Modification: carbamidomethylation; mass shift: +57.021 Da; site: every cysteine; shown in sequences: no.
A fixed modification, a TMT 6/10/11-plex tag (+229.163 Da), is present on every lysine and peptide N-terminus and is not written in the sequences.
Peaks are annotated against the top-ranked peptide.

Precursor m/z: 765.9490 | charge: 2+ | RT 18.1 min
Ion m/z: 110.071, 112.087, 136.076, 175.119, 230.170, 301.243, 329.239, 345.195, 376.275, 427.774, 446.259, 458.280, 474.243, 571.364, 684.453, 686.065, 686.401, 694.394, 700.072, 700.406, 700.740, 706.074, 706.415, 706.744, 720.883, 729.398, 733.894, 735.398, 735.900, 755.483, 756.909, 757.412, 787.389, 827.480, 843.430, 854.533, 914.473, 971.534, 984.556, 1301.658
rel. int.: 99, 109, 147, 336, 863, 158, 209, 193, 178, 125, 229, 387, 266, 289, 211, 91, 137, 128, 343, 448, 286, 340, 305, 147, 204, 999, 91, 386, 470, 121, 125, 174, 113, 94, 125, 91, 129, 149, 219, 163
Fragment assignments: tag ion = 230.170; b1 = 345.195; y1 = 376.275; b2 = 458.280; b5 = 843.430; b6 = 914.473
What it could be: {"DIQEQALQK": "fairly confident, 90%"}
Modifications: only the fixed ones
Calculated mass: 1529.8819 Da
Precursor error: +1.0 ppm
Explained intensity: 19%
Backbone bonds with an ion: 5 of 8
Taxon: Gallus gallus
Stretches of unproven order: Q3-Q5, L7-Q8

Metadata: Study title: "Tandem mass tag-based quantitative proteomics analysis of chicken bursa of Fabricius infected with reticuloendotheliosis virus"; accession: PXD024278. The sample is from Gallus gallus. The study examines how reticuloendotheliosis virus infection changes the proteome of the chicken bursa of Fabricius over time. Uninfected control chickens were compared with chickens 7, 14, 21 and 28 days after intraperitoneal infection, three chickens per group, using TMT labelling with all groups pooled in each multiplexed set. Sample conditions: strain: specific-pathogen-free chicken; material: bursa of Fabricius; fraction: 8. Proteins were cut into peptides with trypsin. Recorded with HCD fragmentation (instrument: Q Exactive Plus).